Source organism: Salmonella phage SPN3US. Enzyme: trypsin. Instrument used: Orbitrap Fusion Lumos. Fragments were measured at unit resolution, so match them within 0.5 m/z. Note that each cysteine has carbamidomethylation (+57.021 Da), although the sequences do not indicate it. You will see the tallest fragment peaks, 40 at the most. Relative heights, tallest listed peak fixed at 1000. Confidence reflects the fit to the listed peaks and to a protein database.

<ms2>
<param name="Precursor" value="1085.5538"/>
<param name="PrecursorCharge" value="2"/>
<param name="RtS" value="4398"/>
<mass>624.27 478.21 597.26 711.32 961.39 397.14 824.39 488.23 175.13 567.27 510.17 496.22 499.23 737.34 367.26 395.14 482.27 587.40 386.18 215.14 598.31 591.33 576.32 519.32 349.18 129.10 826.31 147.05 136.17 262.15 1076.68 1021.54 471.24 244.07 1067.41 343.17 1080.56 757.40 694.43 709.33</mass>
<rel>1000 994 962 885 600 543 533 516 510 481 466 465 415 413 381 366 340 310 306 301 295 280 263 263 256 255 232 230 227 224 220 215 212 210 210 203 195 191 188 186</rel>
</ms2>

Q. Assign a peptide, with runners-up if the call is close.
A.
1) [-17.0265]-QGLITLQDDELHINPTHSR, almost certain

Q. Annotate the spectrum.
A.
478.21,b5-H2O+
597.26,y5+
711.32,y6+
961.39,y8+
824.39,y7+
175.13,y1+
496.22,b5+
737.34,b7+
395.14,b4+
598.31,y5+ isotope
591.33,b6-H2O+
262.15,y2+
1076.68,p-H2O++
244.07,y2-H2O+
709.33,a7+

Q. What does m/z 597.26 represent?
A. That's y5+ at m/z 597.26, in other words the last 5 residues (PTHSR), charge 1+.

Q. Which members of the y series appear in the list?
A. y1, y2, y5, y6, y7 and y8.

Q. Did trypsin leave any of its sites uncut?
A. None present.

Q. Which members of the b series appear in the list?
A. b4, b5 and b7.